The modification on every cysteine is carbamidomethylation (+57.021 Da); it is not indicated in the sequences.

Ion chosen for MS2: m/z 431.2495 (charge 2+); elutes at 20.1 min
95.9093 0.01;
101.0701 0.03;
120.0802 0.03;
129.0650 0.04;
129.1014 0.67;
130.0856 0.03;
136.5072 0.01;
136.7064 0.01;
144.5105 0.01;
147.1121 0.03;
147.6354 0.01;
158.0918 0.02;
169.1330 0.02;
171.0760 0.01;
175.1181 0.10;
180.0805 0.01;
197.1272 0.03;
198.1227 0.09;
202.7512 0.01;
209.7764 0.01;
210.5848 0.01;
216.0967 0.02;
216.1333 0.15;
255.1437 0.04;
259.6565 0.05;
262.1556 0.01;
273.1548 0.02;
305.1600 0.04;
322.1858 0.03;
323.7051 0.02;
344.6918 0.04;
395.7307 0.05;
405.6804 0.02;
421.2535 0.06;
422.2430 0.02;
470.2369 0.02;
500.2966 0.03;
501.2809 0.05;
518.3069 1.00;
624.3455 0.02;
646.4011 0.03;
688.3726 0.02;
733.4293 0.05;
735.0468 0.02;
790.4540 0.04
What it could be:
  AGSKPVFR, firm, 99%
Elemental formula: C39H64N12O10
Monoisotopic mass: 860.4868 Da
Precursor mass error: -2.8 ppm
Explained intensity: 67%
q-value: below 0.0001
Neutral mass: 860.484 Da
Peak assignments: {"a2": 101.0701, "F immonium": 120.0802, "b2": 129.0650, "y1-NH3": 158.0918, "int. PV-CO": 169.1330, "y1": 175.1181, "int. PV": 197.1272, "int. SK-H2O": 198.1227, "b3": 216.0967, "int. SK": 216.1333, "int. GSK-H2O": 255.1437, "y4^2": 259.6565, "int. GSK": 273.1548, "y2-NH3": 305.1600, "y2": 322.1858, "y5^2": 323.7051, "y7^2": 395.7307, "y3": 421.2535, "prec-H2O^2": 422.2430, "y4-H2O": 500.2966, "y4-NH3": 501.2809, "y4": 518.3069, "y5": 646.4011, "y6": 733.4293, "y7": 790.4540}

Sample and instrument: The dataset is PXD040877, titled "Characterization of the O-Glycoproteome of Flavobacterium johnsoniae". Organism: Flavobacterium johnsoniae UW101. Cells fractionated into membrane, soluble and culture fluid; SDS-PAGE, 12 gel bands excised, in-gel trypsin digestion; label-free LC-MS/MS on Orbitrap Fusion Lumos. Recorded for this sample: strain: UW101; extract: SDS-PAGE gel bands, trypsin digest. The peptides result from digestion with trypsin. Acquisition was done on Orbitrap Fusion Lumos.